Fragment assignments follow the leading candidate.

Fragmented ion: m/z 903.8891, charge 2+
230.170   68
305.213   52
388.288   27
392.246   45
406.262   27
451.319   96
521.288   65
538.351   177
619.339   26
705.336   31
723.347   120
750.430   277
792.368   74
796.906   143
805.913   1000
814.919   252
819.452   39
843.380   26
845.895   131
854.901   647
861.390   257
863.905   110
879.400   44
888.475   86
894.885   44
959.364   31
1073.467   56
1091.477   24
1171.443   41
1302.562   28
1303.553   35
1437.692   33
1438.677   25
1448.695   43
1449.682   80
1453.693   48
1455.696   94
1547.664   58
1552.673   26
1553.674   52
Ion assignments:
854.901,p-H3PO4^2
750.430,y4
538.351,y2
723.347,b4
451.319,y1
792.368,b5-H3PO4
521.288,b2
305.213,cleaved tag
392.246,b1
894.885,p-H2O^2
1171.443,b8-H3PO4
819.452,y5-H3PO4
959.364,b6-H3PO4
705.336,b4-H2O
Proposed peptide: (tmtpro)-SESDS(ph)S(ph)PDSK(tmtpro) (0.98)
Mods: a TMTpro tag on the N-terminus, phosphorylation on S5, phosphorylation on S6 and a TMTpro tag on K10; Elemental formula: C55[13C]14H115N13[15N]4O34P2; Precursor mass error: +1.0 ppm; Cleavages seen: 6 of 9; Source protein: Serine/arginine repetitive matrix protein 2 (SRRM2, Q9UQ35); Protein positions: 1557-1566; Residues whose order the peaks leave open: S3-D4, P7-D8

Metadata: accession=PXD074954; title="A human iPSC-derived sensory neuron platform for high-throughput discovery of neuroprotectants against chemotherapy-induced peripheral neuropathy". organism=Homo sapiens. Experimental condition: run type: fraction series; extract: Fe-NTA phosphopeptide enrichment; fraction: 7. Digestion was done with trypsin. MS instrument: Orbitrap Ascend | fragmentation: HCD.